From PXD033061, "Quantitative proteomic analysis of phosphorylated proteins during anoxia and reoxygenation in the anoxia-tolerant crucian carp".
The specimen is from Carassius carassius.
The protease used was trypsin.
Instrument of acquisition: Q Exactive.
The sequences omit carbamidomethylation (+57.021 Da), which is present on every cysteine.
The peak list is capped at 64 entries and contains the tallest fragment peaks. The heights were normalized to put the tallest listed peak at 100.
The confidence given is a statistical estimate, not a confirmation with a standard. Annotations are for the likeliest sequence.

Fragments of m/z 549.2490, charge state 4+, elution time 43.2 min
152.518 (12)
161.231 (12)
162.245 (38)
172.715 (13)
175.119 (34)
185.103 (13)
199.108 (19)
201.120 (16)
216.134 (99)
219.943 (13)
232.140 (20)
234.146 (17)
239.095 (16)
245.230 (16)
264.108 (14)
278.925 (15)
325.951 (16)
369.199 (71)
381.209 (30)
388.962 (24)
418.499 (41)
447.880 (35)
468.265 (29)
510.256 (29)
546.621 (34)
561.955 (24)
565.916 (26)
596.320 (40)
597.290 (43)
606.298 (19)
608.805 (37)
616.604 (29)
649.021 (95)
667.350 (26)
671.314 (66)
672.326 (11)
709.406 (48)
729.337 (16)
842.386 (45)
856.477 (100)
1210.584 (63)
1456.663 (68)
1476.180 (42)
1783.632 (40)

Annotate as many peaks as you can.
175.119 is y1 +R | 232.140 is y2 +G | 369.199 is y3 +H | 185.103 is y3^2+ | 468.265 is y4 +V | 596.320 is y5 +Q | 709.406 is y6 +L | 856.477 is y7 +F | 1210.584 is y10 +GCH | 671.314 is y11^2+ +M | 447.880 is y11^3+ | 1456.663 is y12 +D | 216.134 is b2 +SK | 597.290 is y10-NH3^2+ | 199.108 is b2-NH3

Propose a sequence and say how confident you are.
1. SKS[+79.9663]VQQDMGCHFLQVHGR (almost certain)

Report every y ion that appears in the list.
y1, y2, y3, y4, y5, y6, y7, y10, y11 and y12.

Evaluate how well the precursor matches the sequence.
Taking 549.2475 as the calculated m/z, the error equals +2.7 ppm.

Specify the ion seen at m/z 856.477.
m/z 856.477 is y7: the last 7 residues (FLQVHGR), charge 1+.